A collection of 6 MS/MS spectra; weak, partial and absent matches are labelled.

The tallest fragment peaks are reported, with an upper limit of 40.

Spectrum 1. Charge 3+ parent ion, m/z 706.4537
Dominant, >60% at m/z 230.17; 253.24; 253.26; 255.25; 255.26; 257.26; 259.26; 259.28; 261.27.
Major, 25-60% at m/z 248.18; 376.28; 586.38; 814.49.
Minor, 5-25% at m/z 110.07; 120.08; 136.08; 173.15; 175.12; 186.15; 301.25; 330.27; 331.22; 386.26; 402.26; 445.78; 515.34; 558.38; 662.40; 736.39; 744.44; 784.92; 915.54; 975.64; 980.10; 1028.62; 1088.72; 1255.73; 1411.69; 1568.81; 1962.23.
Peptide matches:
#1 (tmt)-TAIAIDTIINQK(tmt)K(tmt) isolated at M+1 - confident
Interpreted peaks: 230.17: whole tag, 331.22: b1+, 376.28: y1+, 402.26: b2+, 515.34: b3+, 558.38: a4+, 586.38: b4+, 814.49: b6+, 915.54: b7+, 975.64: y4+, 1028.62: b8+, 1088.72: y5+, 1255.73: b10+

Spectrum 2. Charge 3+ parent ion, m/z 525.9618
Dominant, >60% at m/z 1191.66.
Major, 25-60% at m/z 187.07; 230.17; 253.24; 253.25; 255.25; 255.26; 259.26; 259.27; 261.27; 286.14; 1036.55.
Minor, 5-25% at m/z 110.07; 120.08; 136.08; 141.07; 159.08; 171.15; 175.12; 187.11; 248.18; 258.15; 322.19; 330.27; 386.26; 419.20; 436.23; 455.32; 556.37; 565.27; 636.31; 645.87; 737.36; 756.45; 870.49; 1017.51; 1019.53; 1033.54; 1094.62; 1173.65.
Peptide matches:
#1 ADVVPK(tmt)TAENFR - confident
Interpreted peaks: 120.08: immonium F, 159.08: a2+, 175.12: y1+, 187.07: b2+, 230.17: whole tag, 258.15: a3+, 286.14: b3+, 322.19: y2+, 419.20: y3-NH3+, 436.23: y3+, 556.37: internal PK(tmt)T, 565.27: y4+, 636.31: y5+, 645.87: y9++, 737.36: y6+, 756.45: internal PK(tmt)TAE, 870.49: internal PK(tmt)TAEN, 1094.62: y7+, 1173.65: y8-H2O+, 1191.66: y8+

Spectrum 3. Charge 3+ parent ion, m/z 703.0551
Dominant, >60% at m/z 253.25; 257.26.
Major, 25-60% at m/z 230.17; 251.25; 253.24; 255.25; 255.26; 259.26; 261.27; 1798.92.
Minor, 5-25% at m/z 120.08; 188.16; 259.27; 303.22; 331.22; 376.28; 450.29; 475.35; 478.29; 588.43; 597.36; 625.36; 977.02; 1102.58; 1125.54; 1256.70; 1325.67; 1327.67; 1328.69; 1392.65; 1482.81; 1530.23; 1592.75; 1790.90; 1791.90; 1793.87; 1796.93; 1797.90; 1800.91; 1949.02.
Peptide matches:
#1 (tmt)-TFFPEEISSMVLVK(tmt) with a sodium ion in place of a proton (+21.982 Da) (unlocalised) - probable
Interpreted peaks: 120.08: immonium F, 230.17: whole tag, 303.22: a1+, 331.22: b1+, 376.28: y1+, 450.29: a2+, 475.35: y2+, 478.29: b2+, 588.43: y3+, 597.36: a3+, 625.36: b3+, 1256.70: y9+, 1482.81: y11+

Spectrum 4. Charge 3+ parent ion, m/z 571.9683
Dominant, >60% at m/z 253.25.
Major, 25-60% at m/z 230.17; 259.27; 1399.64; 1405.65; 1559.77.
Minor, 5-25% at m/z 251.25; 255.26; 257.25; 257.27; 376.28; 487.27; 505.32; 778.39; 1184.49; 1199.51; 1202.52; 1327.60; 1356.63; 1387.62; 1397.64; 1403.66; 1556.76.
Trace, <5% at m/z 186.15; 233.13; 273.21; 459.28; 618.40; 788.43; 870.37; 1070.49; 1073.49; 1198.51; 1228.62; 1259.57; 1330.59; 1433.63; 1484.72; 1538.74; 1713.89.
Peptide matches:
#1 (tmt)-AGELSEEEIEK(tmt), carrying a sodium ion in place of a proton (+21.982 Da) at an undetermined site - possible
Interpreted peaks: 230.17: whole tag, 273.21: a1+, 376.28: y1+, 459.28: a3+, 487.27: b3+, 505.32: y2+, 618.40: y3+, 1713.89: precursor+

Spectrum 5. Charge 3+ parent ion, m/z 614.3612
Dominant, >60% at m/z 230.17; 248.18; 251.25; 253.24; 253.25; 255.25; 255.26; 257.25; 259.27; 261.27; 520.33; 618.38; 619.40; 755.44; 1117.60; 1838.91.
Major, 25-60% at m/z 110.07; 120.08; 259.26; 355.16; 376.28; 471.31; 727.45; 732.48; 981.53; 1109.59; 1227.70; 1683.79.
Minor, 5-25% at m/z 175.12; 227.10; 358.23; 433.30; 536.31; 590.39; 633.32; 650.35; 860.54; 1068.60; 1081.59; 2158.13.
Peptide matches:
#1 (tmt)-QLFHPEQLVSGK(tmt) - likely
Interpreted peaks: 110.07: immonium H, 120.08: immonium F, 230.17: whole tag, 355.16: internal PEQ, 358.23: b1+, 376.28: y1+, 433.30: y2+, 471.31: b2+, 520.33: y3+, 590.39: a3+, 618.38: b3+, 619.40: y4+, 727.45: a4+, 732.48: y5+, 755.44: b4+, 860.54: y6+, 981.53: b6+, 1081.59: a7+, 1109.59: b7+

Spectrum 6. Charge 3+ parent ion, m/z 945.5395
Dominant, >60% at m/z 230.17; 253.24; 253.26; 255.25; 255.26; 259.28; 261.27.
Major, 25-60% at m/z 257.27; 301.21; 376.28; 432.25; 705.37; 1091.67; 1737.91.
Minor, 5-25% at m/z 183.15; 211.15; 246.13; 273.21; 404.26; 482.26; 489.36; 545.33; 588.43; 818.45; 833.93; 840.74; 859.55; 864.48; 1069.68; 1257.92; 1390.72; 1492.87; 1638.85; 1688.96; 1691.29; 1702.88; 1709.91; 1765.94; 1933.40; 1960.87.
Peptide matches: not identified

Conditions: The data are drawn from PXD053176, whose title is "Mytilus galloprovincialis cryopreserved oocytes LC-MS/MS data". In terms of species, the sample is from Mytilus galloprovincialis. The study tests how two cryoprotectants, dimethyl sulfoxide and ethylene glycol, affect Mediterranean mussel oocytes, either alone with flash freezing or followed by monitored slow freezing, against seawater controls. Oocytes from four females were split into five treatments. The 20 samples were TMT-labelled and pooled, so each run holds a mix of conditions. Digested with trypsin. Run on LTQ Orbitrap Elite.